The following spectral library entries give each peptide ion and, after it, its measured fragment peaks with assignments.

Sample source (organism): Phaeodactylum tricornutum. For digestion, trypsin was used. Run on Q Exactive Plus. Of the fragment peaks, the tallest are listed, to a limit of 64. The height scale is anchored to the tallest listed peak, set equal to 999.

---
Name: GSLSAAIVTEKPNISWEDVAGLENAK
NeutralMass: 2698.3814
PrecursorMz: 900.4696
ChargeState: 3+
ms2:
  185.165: 174
  186.123: 140
  187.106: 137
  197.127: 216
  200.138: 177  # y2-H2O
  201.123: 469  # y2-NH3
  211.143: 201
  212.102: 492  # int. PN
  213.086: 187
  215.138: 227
  216.097: 174  # int. EN-CO
  218.149: 173  # y2
  226.118: 179
  227.102: 141
  228.134: 417  # int. NI
  229.117: 145
  240.097: 209
  240.133: 941  # b3-H2O
  242.149: 222  # int. AGL
  244.094: 146  # int. EN
  244.165: 153
  254.148: 187
  258.144: 202  # b3
  312.155: 152
  315.165: 184  # y3-NH3
  325.186: 405  # int. PNI
  332.192: 255  # y3
  353.181: 154
  355.121: 164
  451.228: 199
  461.234: 190  # y4
  469.235: 235  # b6-H2O
  487.252: 451  # b6
  531.285: 169
  593.289: 196
  600.334: 175  # b7
  631.342: 801  # y6
  702.379: 737  # y7
  715.371: 182
  771.381: 141
  794.396: 148
  795.386: 140
  801.436: 541  # y8
  802.455: 140
  851.425: 151
  885.959: 195  # y16²⁺
  916.470: 518  # y9
  939.498: 220
  983.494: 170
  992.469: 164  # y18-NH3²⁺
  1001.495: 218
  1009.489: 171
  1045.509: 547  # y10
  1050.519: 449  # y19²⁺
  1051.539: 157
  1059.531: 157
  1068.496: 185
  1099.044: 161
  1107.575: 180
  1145.586: 183
  1231.594: 204  # y11
  1318.628: 529  # y12
  1342.659: 193
  1642.792: 999  # y15
Posterior probability: 99%

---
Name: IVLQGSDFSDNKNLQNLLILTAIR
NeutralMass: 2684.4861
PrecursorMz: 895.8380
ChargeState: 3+
ms2:
  185.128: 53  # int. AI
  185.164: 925  # a2
  201.123: 73
  213.159: 999  # b2
  225.123: 83
  226.118: 58
  227.174: 65  # int. LL
  228.133: 55  # int. NL
  229.117: 59
  235.107: 55  # int. FS
  242.149: 333  # int. LQ
  276.133: 77
  288.202: 86  # y2
  299.170: 78  # int. LQG
  303.176: 52
  326.242: 145  # b3
  341.217: 97  # int. VLQ
  356.191: 52  # int. NLQ
  359.238: 158  # y3
  371.118: 69
  460.285: 268  # y4
  573.370: 538  # y5
  686.454: 593  # y6
  799.537: 577  # y7
  812.490: 76  # y14²⁺
  859.458: 54
  870.495: 56
  878.442: 65  # b16-H2O²⁺
  912.625: 203  # y8
  914.025: 86
  924.557: 65
  979.042: 52
  987.055: 148  # y17²⁺
  987.547: 247
  1026.669: 412  # y9
  1044.559: 70
  1045.075: 69
  1048.545: 172  # b19-NH3²⁺
  1088.088: 60  # y19²⁺
  1088.588: 95  # y19²⁺ iso1
  1107.587: 80  # y20-H2O²⁺
  1108.091: 121  # y20-NH3²⁺
  1108.588: 182  # y20-NH3²⁺ iso1
  1116.600: 379  # y20²⁺
  1119.584: 58
  1154.727: 363  # y10
  1163.603: 68
  1171.615: 78  # y21-H2O²⁺
  1172.122: 214  # y21-NH3²⁺
  1180.625: 63  # y21²⁺
  1189.518: 78
  1206.555: 59
  1220.155: 75
  1220.638: 136
  1228.647: 53  # y22-NH3²⁺
  1237.184: 142
  1267.817: 190  # y11
  1268.801: 164
  1368.680: 56
  1381.849: 365  # y12
  1509.941: 76  # y13
  1623.986: 55  # y14
  1624.996: 62  # y14 iso1
  1826.046: 54  # y16
Posterior probability: 99%